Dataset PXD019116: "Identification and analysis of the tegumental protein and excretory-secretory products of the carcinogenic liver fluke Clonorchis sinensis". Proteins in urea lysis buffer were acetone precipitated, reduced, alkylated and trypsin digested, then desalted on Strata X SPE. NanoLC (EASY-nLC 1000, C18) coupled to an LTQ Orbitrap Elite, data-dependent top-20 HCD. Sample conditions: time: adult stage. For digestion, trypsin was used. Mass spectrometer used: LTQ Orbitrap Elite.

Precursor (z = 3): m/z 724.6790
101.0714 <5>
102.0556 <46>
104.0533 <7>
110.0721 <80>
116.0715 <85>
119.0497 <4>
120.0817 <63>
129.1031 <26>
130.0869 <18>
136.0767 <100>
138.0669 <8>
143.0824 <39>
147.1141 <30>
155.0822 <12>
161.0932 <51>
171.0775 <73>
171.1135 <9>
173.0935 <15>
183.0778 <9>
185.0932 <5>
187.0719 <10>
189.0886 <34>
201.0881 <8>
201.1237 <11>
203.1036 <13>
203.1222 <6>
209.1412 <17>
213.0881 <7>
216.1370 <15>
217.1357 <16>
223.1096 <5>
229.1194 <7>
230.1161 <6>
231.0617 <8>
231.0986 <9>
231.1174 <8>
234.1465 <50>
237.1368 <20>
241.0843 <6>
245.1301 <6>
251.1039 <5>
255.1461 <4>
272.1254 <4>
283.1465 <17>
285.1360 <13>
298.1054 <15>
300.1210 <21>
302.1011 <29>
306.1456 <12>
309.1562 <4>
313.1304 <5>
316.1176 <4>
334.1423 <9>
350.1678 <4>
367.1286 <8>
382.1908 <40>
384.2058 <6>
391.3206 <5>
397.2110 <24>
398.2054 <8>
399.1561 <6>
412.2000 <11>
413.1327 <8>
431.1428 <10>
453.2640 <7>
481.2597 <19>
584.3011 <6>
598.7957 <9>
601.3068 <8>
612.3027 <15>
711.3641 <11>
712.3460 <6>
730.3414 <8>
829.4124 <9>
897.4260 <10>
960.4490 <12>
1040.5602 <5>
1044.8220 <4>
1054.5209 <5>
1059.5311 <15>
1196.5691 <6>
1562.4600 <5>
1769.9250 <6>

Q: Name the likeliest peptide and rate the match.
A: STEADDIPFHVMVEGFYSK
Assignment confidence: 99%

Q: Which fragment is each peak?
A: y1 = 147.11, y2 = 234.15, y3 = 397.21, y5 = 601.31, y6 = 730.34, y7 = 829.41, y8 = 960.45, y9 = 1059.53, y10 = 1196.57, y10++ = 598.80, b2 = 189.09, y1-H2O = 129.10, y1-NH3 = 130.09, y2-H2O = 216.14, y12-NH3++ = 712.35, b2-H2O = 171.08, b3-H2O = 300.12, a2 = 161.09, int EA-CO = 173.09, int EA-H2O = 183.08, int AD = 187.07, int EA = 201.09, int DI-CO = 201.12, int TE-CO = 203.10, int VM-CO = 203.12, int HV-CO = 209.14, int TE-H2O = 213.09, int PF-CO = 217.14, int YS-CO = 223.11, int DI = 229.12, int DD = 231.06, int TE = 231.10, int VM = 231.12, int HV = 237.14, int PF = 245.13, int YS = 251.10, int FH = 285.14, int EAD-H2O = 298.11, int ADD = 302.10, int EAD = 316.12, int EGF = 334.14, int PFH = 382.19, int FHV = 384.21, int EADD = 431.14, int PFHV = 481.26, int PFHVM = 612.30, imm E = 102.06, imm M = 104.05, imm H = 110.07, imm F = 120.08, imm Y = 136.08